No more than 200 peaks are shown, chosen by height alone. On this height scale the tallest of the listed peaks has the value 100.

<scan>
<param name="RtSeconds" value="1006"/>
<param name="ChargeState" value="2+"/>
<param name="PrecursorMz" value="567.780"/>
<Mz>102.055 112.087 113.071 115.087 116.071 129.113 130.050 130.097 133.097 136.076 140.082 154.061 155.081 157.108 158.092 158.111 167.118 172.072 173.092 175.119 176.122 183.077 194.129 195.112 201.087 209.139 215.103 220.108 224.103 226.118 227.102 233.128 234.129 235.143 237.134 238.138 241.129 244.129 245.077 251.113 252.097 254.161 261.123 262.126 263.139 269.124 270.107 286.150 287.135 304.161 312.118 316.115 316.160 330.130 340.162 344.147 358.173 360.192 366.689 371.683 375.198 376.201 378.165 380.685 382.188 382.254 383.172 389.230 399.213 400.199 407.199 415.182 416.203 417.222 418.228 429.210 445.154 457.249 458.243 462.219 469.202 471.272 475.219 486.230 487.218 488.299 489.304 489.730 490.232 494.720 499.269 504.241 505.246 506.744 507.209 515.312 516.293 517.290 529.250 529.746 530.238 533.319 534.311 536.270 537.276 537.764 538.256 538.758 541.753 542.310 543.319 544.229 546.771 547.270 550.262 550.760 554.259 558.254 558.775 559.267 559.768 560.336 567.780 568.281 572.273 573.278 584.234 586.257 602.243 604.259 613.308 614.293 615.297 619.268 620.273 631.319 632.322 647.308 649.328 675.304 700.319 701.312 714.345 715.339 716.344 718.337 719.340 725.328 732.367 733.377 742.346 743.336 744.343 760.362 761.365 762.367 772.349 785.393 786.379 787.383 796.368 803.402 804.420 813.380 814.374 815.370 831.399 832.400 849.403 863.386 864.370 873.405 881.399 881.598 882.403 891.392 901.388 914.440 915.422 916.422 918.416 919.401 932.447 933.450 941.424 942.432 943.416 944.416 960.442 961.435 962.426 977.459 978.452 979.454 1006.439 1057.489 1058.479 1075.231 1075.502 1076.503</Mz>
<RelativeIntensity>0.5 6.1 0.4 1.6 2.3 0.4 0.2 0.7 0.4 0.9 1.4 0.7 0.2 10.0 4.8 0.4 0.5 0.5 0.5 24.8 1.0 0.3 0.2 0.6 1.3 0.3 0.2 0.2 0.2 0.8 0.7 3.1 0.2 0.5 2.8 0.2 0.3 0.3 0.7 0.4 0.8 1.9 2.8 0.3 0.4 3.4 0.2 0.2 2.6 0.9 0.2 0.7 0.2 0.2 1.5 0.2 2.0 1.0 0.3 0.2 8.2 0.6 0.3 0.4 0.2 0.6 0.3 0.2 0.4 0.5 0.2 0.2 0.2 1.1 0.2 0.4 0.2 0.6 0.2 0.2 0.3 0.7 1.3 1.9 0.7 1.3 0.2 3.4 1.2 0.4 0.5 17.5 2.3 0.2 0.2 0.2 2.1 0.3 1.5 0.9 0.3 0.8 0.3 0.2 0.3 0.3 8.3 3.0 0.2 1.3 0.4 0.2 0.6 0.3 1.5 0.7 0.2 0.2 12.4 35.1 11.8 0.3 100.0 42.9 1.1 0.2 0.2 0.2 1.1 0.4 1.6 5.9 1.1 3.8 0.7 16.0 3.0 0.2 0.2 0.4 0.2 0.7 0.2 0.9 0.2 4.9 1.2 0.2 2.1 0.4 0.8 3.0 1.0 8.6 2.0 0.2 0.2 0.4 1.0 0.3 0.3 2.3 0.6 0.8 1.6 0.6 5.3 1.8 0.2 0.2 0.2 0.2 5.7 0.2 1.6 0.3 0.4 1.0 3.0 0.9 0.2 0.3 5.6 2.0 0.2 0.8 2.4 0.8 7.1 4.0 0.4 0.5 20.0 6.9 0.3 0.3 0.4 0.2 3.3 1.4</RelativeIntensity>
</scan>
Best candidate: RPYVDEAER, 99%
Modified residues: none
Matched intensity: 86%
Order not fixed by the main ion series: none
Explained peaks:
175.12 → y1+
304.16 → y2+
375.20 → y3+
504.24 → y4+
619.27 → y5+
718.34 → y6+
881.40 → y7+
978.45 → y8+
489.73 → y8++
254.16 → b2+
417.22 → b3+
516.29 → b4+
631.32 → b5+
316.16 → b5++
760.36 → b6+
380.69 → b6++
831.40 → b7+
416.20 → b7++
960.44 → b8+
157.11 → y1-H2O+
158.09 → y1-NH3+
286.15 → y2-H2O+
287.14 → y2-NH3+
358.17 → y3-NH3+
486.23 → y4-H2O+
487.22 → y4-NH3+
602.24 → y5-NH3+
700.32 → y6-H2O+
701.31 → y6-NH3+
863.39 → y7-H2O+
864.37 → y7-NH3+
237.13 → b2-NH3+
399.21 → b3-H2O+
400.20 → b3-NH3+
499.27 → b4-NH3+
613.31 → b5-H2O+
614.29 → b5-NH3+
742.35 → b6-H2O+
743.34 → b6-NH3+
371.68 → b6-H2O++
814.37 → b7-NH3+
407.20 → b7-H2O++
942.43 → b8-H2O+
943.42 → b8-NH3+
129.11 → a1+
389.23 → a3+
488.30 → a4+
732.37 → a6+
803.40 → a7+
932.45 → a8+
558.78 → parent-H2O++
559.27 → parent-NH3++
567.78 → parent++
173.09 → internal EA-CO
183.08 → internal EA-H2O
201.09 → internal EA
215.10 → internal VD
233.13 → internal PY-CO
235.14 → internal YV-CO
245.08 → internal DE
261.12 → internal PY
263.14 → internal YV
312.12 → internal EAE-H2O
316.12 → internal DEA
330.13 → internal EAE
344.15 → internal VDE
360.19 → internal PYV
378.17 → internal YVD
415.18 → internal VDEA
445.15 → internal DEAE
475.22 → internal PYVD
507.21 → internal YVDE
604.26 → internal PYVDE
102.06 → imm(E)
112.09 → imm(R-NH3)
136.08 → imm(Y)
158.11 → y1-H2O+ iso1
176.12 → y1+ iso1
234.13 → internal PY-CO iso1
238.14 → b2-NH3+ iso1
262.13 → internal PY iso1
376.20 → y3+ iso1
418.23 → b3+ iso1
489.30 → a4+ iso1
490.23 → y8++ iso1
505.25 → y4+ iso1
559.77 → parent-NH3++ iso1
568.28 → parent++ iso1
615.30 → b5-NH3+ iso1
620.27 → y5+ iso1
632.32 → b5+ iso1
719.34 → y6+ iso1
744.34 → b6-NH3+ iso1
761.37 → b6+ iso1
762.37 → b6+ iso2
832.40 → b7+ iso1
882.40 → y7+ iso1
933.45 → a8+ iso1
944.42 → b8-NH3+ iso1
979.45 → y8+ iso1

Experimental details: Sample details: run type: standard. Which fragmentation method? HCD. The sample consists of synthetic peptides.